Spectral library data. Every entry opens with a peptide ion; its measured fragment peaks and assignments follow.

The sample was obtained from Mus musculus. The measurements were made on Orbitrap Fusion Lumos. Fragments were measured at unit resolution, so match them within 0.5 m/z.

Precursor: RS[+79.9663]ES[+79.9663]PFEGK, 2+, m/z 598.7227
129.1 / 54 a1
130.1 / 20
136.1 / 9
147.1 / 21 y1
152.1 / 18
169.0 / 6
186.1 / 22 y2-H2O
187.1 / 8
195.1 / 6
197.1 / 7
198.1 / 7
204.1 / 58 y2
205.1 / 6
217.1 / 7
226.1 / 10 b2-H3PO4
227.1 / 5
240.1 / 8
244.1 / 7
245.1 / 9
247.2 / 7
270.1 / 6
296.2 / 14 a2
310.2 / 6 b5-H3PO4^2+
315.1 / 25 y3-H2O
320.6 / 7
324.1 / 6 b2
333.1 / 15 y3
337.2 / 8
354.2 / 7
355.2 / 11 b3-H3PO4
370.0 / 7
372.1 / 8
374.1 / 8
424.2 / 29
425.1 / 8
442.1 / 8
446.5 / 5
466.3 / 5
470.0 / 6
471.3 / 5
480.2 / 5 y4
492.1 / 20
501.0 / 100
509.9 / 39
521.2 / 6
522.2 / 31 b4-H3PO4
523.1 / 7 b4-H3PO4 iso1
549.8 / 43 prec-H3PO4^2+
558.9 / 16
577.3 / 16 y5
578.1 / 6 y5 iso1
640.2 / 13
641.3 / 6
668.3 / 10
738.2 / 9
766.2 / 11 b6-H3PO4
767.2 / 6 b6-H3PO4 iso1
769.3 / 9
797.3 / 20
798.3 / 9
815.3 / 8
854.3 / 9
872.3 / 12
895.3 / 13 b7-H3PO4
How sure: 99%